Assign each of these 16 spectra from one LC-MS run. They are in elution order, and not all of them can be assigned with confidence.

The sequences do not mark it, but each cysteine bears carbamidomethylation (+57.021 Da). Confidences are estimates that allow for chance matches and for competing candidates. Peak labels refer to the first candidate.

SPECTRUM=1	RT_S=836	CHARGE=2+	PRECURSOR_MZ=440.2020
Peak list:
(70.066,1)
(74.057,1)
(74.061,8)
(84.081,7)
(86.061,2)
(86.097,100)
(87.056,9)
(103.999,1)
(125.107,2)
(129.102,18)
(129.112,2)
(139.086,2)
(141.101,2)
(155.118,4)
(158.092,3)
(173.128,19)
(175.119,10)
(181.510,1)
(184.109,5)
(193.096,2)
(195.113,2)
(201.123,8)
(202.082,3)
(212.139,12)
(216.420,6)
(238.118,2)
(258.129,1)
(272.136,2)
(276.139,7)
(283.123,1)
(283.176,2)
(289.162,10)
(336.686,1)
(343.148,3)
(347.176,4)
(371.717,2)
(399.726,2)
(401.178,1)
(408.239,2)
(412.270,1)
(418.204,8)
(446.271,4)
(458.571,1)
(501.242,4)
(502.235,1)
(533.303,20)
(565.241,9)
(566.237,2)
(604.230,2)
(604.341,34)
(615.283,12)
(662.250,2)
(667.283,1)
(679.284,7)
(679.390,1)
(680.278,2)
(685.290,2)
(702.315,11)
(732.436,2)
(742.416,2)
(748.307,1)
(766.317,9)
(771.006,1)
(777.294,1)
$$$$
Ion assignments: 86.097: immonium L/I, 173.128: a2, 615.283: y5-CH4SO, 702.315: y6-CH4SO, 175.119: y1, 289.162: y2, 565.241: y4, 766.317: y6, 87.056: immonium N, 418.204: y3, 201.123: b2, 679.284: y5, 501.242: y4-CH4SO, 202.082: int(SN), 158.092: y1-NH3, 272.136: y2-NH3, 129.112: immonium R, 662.250: y5-NH3, 748.307: y6-H2O, 283.123: y4++, 401.178: y3-NH3
Sequence: LSNM[Oxidation]ENR, probability 0.99
Formula: C33H58N12O14S
Precursor mass error: -2.5 ppm
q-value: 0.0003

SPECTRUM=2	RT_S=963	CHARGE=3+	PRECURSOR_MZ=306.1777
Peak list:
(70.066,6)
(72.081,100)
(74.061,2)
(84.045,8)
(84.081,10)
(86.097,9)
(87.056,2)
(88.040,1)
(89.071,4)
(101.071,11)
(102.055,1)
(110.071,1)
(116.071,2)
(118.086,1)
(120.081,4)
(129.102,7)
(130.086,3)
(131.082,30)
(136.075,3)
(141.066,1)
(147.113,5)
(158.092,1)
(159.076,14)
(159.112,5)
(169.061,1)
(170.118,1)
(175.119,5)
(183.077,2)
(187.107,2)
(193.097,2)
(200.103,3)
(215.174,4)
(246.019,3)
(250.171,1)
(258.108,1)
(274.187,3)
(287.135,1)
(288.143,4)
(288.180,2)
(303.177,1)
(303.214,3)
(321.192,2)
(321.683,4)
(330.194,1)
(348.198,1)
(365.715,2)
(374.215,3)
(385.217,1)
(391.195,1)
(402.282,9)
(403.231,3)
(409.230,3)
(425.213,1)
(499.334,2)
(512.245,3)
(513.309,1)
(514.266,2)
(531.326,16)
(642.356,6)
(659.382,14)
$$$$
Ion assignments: 72.081: immonium V, 131.082: int(SA-CO), 531.326: y4, 659.382: y5, 159.076: int(SA), 101.071: immonium Q, 84.081: immonium K-NH3, 402.282: y3, 84.045: immonium E-H2O, 129.102: y1-H2O, 642.356: y5-NH3, 159.112: a2, 147.113: y1, 321.683: y5-NH3++, 130.086: y1-NH3, 200.103: int(AQ), 409.230: y7++, 303.214: y2, 187.107: b2, 321.192: y5-H2O++, 365.715: y6++, 74.061: y1++, 141.066: int(SA-H2O), 258.108: int(QE), 102.055: immonium E, 287.135: int(SAQ), 513.309: y4-H2O, 385.217: int(EVR), 330.194: y5++
Sequence: VSAQEVRK, probability 0.99
Formula: C38H69N13O13
Precursor mass error: -2.7 ppm
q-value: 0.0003

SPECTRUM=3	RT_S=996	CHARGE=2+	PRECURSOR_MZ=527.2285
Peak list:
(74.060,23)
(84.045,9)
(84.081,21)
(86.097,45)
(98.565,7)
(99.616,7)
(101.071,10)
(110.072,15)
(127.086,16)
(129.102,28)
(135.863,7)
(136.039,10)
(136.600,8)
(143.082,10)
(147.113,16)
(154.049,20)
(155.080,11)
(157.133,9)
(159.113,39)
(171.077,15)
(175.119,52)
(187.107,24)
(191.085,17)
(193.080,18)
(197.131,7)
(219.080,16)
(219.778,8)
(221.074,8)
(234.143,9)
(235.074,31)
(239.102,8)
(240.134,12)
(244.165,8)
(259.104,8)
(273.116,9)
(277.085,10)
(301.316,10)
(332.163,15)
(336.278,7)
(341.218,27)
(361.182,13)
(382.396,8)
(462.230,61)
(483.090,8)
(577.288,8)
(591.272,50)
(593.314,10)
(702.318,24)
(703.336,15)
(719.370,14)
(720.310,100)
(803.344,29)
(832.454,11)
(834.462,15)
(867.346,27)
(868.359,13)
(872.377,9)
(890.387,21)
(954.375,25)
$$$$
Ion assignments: 720.310: y6, 462.230: y4, 175.119: y1, 591.272: y5, 159.113: a2, 867.346: y7, 954.375: y8, 187.107: b2, 74.060: immonium T, 890.387: y8-CH4SO, 361.182: y3, 84.045: immonium E-H2O, 273.116: y2-NH3
Sequence: VSM[Oxidation]EETADR, probability 0.99
Formula: C40H68N12O19S
Precursor mass error: -1.9 ppm
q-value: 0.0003

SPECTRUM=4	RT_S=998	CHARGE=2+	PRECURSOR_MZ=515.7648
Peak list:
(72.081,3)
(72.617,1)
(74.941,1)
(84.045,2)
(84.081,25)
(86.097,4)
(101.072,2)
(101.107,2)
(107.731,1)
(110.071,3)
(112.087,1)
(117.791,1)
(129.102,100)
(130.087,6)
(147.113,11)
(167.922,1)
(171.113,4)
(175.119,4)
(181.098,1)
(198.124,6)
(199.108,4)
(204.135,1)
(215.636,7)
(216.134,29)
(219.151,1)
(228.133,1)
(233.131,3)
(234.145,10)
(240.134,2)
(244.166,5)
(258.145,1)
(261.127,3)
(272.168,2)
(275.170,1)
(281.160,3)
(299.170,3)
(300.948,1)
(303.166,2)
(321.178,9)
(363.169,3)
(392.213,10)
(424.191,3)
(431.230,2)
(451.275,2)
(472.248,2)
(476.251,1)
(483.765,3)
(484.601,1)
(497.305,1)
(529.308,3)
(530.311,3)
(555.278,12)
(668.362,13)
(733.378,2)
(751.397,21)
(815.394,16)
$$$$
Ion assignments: 129.102: y1-H2O, 216.134: b2, 84.081: immonium K-NH3, 751.397: y7-CH4SO, 815.394: y7, 668.362: y6, 555.278: y5, 147.113: y1, 392.213: y4, 234.145: y2, 321.178: y3, 130.087: y1-NH3, 198.124: b2-H2O, 86.097: immonium L/I, 199.108: b2-NH3, 424.191: int(M[Oxidation]IY), 363.169: b3, 299.170: b3-CH4SO, 483.765: p-CH4SO++, 472.248: y8++, 303.166: y3-H2O, 101.107: immonium K, 476.251: b4
Sequence: SKM[Oxidation]IYASSK, probability 0.99
Formula: C44H75N11O15S
Precursor mass error: -1.4 ppm
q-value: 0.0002

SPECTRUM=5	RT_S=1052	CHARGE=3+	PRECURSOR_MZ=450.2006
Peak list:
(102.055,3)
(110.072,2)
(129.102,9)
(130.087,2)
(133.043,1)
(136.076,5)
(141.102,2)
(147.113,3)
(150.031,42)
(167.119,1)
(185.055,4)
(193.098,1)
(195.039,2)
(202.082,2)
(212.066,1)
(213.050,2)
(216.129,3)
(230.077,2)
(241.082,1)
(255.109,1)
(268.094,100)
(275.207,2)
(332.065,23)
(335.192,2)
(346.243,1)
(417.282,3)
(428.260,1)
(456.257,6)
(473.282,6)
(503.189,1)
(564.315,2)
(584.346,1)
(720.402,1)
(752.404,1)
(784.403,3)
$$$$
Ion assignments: 129.102: y1-H2O, 136.076: immonium Y, 147.113: y1, 417.282: y4, 784.403: y7, 230.077: b2, 564.315: y5, 213.050: b2-NH3, 130.087: y1-NH3, 275.207: y2, 202.082: a2, 346.243: y3, 720.402: y7-CH4SO, 212.066: b2-H2O
Sequence: DNSTM[Oxidation]GYM[Oxidation]AAKK, probability 0.90
Formula: C54H89N15O21S2
Precursor mass error: +0.1 ppm
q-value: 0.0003

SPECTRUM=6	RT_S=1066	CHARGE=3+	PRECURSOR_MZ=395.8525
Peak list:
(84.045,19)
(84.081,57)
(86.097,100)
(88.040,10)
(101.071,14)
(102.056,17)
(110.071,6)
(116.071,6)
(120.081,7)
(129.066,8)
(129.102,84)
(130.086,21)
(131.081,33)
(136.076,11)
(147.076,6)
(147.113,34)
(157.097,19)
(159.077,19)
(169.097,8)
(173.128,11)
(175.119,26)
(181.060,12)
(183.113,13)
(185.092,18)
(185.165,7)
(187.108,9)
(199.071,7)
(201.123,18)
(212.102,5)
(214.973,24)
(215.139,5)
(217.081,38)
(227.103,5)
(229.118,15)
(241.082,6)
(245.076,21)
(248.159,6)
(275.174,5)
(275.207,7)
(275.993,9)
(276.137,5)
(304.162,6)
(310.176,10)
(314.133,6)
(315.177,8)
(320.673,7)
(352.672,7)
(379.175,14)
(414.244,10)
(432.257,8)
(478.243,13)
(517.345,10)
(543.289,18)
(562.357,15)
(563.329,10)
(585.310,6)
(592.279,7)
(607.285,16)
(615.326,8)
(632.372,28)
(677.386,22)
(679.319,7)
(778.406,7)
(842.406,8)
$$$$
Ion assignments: 129.102: y1-H2O, 84.081: immonium K-NH3, 147.113: y1, 130.086: y1-NH3, 84.045: immonium E-H2O, 102.056: immonium E, 101.071: immonium Q, 136.076: immonium Y, 310.176: y2, 88.040: immonium D, 187.108: a2, 842.406: y6, 778.406: y6-CH4SO, 147.076: y2-NH3++, 585.310: y4
Sequence: VDEEQM[Oxidation]KYK, probability 0.90
Formula: C50H80N12O19S
Precursor mass error: -2.2 ppm
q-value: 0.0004

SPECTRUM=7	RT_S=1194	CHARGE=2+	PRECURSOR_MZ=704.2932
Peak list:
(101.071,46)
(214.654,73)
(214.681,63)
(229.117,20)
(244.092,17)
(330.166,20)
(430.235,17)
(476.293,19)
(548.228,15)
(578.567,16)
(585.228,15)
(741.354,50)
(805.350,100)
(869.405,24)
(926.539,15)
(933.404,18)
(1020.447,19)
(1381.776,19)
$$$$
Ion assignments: 805.350: y7, 741.354: y7-CH4SO, 101.071: immonium Q, 869.405: y9-CH4SO, 1020.447: y10, 933.404: y9, 585.228: b7-H2O
Sequence: GSQDSGAPGEAM[Oxidation]ER, probability 0.60

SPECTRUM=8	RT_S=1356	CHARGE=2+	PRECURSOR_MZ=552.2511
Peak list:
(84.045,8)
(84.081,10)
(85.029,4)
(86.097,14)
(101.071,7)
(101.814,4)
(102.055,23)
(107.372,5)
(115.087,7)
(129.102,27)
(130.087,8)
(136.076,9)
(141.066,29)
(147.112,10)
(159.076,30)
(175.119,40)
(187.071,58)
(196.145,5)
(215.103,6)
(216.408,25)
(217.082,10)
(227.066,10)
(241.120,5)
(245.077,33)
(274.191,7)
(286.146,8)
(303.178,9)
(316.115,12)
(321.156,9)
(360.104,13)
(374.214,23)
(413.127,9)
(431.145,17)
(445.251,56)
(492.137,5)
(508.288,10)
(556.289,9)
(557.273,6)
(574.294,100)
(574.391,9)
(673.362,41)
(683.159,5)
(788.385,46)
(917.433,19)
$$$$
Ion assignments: 574.294: y5, 187.071: b2, 445.251: y4, 788.385: y7, 673.362: y6, 175.119: y1, 245.077: int(DE), 159.076: a2, 102.055: immonium E, 374.214: y3, 917.433: y8, 431.145: b4, 360.104: int(DED), 316.115: b3, 217.082: int(DE-CO), 227.066: int(DE-H2O), 303.178: y2, 556.289: y5-H2O, 413.127: b4-H2O, 84.045: immonium E-H2O, 101.071: immonium Q, 557.273: y5-NH3, 215.103: int(DV)
Sequence: ADEDVEAAQR, probability 0.99
Formula: C43H70N14O20
Precursor mass error: -1.3 ppm
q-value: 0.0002

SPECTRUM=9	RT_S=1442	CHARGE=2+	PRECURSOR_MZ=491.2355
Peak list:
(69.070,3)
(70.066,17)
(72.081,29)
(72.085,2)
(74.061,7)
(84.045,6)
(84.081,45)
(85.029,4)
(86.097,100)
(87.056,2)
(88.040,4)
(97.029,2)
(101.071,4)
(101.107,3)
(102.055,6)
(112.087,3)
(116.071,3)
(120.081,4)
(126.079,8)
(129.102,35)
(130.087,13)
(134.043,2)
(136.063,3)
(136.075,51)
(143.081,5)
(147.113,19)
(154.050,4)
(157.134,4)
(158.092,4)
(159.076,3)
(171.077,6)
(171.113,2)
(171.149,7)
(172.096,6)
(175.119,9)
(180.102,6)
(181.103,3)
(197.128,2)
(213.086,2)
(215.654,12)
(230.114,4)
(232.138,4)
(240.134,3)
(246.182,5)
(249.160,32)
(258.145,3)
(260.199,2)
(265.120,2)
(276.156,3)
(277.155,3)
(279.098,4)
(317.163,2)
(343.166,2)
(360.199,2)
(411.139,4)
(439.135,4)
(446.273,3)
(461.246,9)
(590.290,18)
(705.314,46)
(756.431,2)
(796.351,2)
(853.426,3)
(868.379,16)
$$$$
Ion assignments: 86.097: immonium L/I, 136.075: immonium Y, 705.314: y6, 249.160: a2, 590.290: y5, 868.379: y7, 461.246: y4, 175.119: y1, 74.061: immonium T, 102.055: immonium E, 84.045: immonium E-H2O, 101.071: immonium Q, 88.040: immonium D, 230.114: int(TQ), 232.138: y2, 279.098: int(YD), 158.092: y1-NH3, 112.087: immonium R-NH3, 277.155: b2, 360.199: y3
Sequence: IYDETQGR, probability 0.99
Formula: C41H64N12O16
Precursor mass error: +0.1 ppm
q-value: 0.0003

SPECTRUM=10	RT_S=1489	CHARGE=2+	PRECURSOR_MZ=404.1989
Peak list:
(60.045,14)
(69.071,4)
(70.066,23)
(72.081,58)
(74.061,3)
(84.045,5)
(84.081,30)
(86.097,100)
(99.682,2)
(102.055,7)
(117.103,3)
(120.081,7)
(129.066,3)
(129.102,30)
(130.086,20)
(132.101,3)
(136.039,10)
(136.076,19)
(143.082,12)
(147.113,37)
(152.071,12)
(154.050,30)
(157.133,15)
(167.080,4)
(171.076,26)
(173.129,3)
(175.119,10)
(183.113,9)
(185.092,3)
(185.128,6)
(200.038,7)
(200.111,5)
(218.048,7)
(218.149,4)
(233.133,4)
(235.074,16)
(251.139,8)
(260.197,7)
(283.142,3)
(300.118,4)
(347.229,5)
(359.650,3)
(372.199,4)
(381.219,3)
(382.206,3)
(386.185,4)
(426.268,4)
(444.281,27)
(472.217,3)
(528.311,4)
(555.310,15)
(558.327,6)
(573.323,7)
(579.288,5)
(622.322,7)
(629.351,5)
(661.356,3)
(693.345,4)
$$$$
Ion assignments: 86.097: immonium L/I, 147.113: y1, 129.102: y1-H2O, 84.081: immonium K-NH3, 444.281: y4, 171.076: b2-CH4SO, 70.066: immonium P, 130.086: y1-NH3, 235.074: b2, 555.310: y5-H2O, 60.045: a1, 102.055: immonium E, 573.323: y5, 260.197: y2, 84.045: immonium E-H2O, 347.229: y3, 426.268: y4-H2O, 300.118: b3-CH4SO, 372.199: p-CH4SO++, 167.080: int(PS-H2O), 185.092: int(PS)
Sequence: SM[Oxidation]EPSLK, probability 0.99
Formula: C33H58N8O13S
Precursor mass error: -1.4 ppm
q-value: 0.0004

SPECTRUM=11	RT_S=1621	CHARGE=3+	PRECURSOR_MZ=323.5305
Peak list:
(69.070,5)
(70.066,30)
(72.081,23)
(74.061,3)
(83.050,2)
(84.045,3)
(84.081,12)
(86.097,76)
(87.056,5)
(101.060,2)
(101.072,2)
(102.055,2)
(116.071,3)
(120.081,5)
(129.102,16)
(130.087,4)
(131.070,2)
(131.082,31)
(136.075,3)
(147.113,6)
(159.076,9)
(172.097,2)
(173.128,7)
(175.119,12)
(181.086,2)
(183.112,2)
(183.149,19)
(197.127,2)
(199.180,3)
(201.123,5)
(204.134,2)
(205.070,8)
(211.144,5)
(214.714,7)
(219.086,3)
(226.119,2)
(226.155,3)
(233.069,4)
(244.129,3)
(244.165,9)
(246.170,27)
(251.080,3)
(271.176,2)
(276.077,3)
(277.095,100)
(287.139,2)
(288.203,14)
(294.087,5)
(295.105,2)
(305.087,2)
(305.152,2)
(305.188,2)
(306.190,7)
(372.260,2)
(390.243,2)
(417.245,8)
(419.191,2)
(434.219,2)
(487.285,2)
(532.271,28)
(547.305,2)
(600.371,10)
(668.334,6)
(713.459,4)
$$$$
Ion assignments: 86.097: immonium L/I, 131.082: a2, 70.066: immonium P, 129.102: y1-H2O, 84.081: immonium K-NH3, 600.371: y5, 159.076: b2, 244.165: y2, 147.113: y1, 130.087: y1-NH3, 713.459: y6, 226.155: y2-H2O, 74.061: y1++, 487.285: y4, 372.260: y3
Sequence: SAPILDKPK, probability 0.99
Formula: C44H77N11O13
Precursor mass error: -0.6 ppm
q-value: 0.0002

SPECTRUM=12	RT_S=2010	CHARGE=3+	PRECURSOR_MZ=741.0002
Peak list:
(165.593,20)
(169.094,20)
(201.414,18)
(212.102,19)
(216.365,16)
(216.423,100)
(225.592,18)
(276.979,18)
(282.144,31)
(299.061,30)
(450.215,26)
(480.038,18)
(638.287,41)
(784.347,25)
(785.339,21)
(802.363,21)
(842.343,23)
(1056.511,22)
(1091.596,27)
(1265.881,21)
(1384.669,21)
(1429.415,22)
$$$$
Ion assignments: 638.287: y6, 282.144: int(PPS), 450.215: y4, 784.347: b7-H2O, 842.343: y8, 785.339: y7, 802.363: b7, 169.094: b2-H2O
Sequence: VSEEQTQPPSPAGAGM[Oxidation]STAM[Oxidation]GR, probability 0.60

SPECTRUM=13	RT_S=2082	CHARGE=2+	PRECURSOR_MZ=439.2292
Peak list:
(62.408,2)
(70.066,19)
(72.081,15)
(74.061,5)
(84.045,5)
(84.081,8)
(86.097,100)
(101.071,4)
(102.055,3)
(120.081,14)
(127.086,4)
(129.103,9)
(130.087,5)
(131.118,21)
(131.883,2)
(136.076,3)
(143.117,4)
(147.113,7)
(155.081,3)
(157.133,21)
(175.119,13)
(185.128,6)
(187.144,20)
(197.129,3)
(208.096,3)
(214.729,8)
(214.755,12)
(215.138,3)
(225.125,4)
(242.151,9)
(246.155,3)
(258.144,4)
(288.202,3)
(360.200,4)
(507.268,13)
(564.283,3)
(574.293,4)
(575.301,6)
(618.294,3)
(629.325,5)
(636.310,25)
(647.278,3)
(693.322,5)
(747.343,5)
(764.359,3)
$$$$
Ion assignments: 86.097: immonium L/I, 636.310: y5, 120.081: immonium F, 507.268: y4, 175.119: y1, 242.151: b2, 84.045: immonium E-H2O, 747.343: y6-NH3, 225.125: b2-NH3, 101.071: immonium Q, 360.200: y3, 246.155: y2, 102.055: immonium E, 618.294: y5-H2O
Sequence: LQEFNAR, probability 0.99
Formula: C38H60N12O12
Precursor mass error: -1.7 ppm
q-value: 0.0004

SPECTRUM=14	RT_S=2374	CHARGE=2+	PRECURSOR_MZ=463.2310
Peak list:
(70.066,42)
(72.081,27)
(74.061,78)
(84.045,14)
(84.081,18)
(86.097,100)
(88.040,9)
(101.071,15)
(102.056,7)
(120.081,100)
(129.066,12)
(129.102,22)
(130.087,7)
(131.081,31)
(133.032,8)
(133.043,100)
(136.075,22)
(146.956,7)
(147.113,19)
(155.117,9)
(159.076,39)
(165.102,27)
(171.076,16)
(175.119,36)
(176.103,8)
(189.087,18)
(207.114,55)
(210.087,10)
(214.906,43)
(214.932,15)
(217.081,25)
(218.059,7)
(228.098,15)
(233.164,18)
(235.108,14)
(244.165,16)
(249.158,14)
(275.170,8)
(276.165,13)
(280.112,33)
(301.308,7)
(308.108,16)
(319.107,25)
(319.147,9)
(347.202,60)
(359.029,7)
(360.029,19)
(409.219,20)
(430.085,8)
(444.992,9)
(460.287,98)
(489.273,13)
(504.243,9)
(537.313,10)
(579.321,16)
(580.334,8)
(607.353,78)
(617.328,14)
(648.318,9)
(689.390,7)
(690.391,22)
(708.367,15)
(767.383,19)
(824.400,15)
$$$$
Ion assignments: 120.081: immonium F, 133.043: immonium C(cam), 86.097: immonium L/I, 460.287: y4, 607.353: y5, 74.061: a1, 347.202: y3, 159.076: b2, 175.119: y1, 280.112: int(CF-CO), 131.081: a2, 319.107: b3, 767.383: y6, 308.108: int(CF), 824.400: y7, 276.165: y2, 218.059: int(GC)
Sequence: TGCFIATR, probability 0.99
Formula: C39H64N12O12S
Precursor mass error: -1.4 ppm
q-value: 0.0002

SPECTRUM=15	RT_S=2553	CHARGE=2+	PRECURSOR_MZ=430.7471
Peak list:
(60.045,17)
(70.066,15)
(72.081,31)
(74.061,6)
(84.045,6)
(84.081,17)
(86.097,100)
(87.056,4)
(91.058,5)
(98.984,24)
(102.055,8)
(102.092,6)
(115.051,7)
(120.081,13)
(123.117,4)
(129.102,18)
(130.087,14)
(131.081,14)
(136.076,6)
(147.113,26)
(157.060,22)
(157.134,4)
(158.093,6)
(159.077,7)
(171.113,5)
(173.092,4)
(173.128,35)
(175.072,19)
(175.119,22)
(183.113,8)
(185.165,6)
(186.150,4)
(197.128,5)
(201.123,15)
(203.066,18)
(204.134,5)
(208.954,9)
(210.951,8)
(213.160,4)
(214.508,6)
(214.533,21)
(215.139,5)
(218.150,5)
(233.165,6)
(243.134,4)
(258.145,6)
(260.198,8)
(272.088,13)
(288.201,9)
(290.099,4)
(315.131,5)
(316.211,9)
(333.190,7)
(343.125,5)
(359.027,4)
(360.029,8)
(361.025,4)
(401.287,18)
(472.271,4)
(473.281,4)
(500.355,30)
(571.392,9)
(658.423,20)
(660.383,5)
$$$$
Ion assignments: 86.097: immonium L/I, 72.081: immonium V, 500.355: y4, 175.119: y1, 658.423: y6, 175.072: a2, 401.287: y3, 203.066: b2, 60.045: a1, 131.081: int(SA-CO), 272.088: b3-H2O, 288.201: y2, 571.392: y5, 159.077: int(SA), 185.165: int(VL-CO), 158.093: y1-NH3, 258.145: int(SAV), 171.113: int(AV), 343.125: b4-H2O, 290.099: b3, 213.160: int(VL)
Sequence: SDSAVLLR, probability 0.99
Formula: C36H65N11O13
Precursor mass error: +3.8 ppm
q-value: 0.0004

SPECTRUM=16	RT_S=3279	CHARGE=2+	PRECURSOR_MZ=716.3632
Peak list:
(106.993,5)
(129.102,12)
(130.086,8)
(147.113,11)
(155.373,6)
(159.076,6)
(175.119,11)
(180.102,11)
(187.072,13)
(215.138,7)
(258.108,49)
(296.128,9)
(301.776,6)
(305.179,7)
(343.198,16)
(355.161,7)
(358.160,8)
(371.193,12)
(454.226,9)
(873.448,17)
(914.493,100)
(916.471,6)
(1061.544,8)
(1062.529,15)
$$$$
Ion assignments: 914.493: y8, 258.108: b3, 343.198: a4, 187.072: b2, 129.102: y1-H2O, 371.193: b4, 147.113: y1, 454.226: b5-CH4SO, 130.086: y1-NH3, 1061.544: y9, 355.161: int(PQE), 159.076: a2
Sequence: ADALM[Oxidation]PQETQALK, probability 0.90
Formula: C60H102N16O22S
Precursor mass error: +3.0 ppm
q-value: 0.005

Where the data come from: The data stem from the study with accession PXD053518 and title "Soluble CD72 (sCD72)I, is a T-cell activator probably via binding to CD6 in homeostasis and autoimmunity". The sample analysed here came from Homo sapiens. Recorded for this sample: material: activated CD4+ T cells; clinical group: healthy; extract: anti-V5 immunoprecipitation, in-gel tryptic digest. For digestion, trypsin was used. Setup: Q Exactive HF, HCD.